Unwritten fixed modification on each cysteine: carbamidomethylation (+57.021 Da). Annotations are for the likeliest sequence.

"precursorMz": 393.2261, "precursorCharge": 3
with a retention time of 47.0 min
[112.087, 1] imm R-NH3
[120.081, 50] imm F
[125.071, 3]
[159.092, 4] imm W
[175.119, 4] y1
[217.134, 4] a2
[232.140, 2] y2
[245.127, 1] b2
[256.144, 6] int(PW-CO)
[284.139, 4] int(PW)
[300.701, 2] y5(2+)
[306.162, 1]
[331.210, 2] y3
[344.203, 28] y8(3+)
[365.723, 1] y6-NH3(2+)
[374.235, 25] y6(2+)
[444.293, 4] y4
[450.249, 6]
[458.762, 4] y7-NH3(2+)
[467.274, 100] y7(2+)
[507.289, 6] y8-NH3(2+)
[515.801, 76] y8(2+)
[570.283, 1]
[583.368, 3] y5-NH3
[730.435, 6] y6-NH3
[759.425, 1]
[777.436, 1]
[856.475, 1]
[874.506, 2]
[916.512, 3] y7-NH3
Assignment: FPWFRLVGR - confident, 99%
PTMs: none
Mass error: +0.7 ppm
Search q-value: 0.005

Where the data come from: Instrument: Orbitrap Fusion ETD; fragmentation: HCD. These are synthetic peptides, not a digest.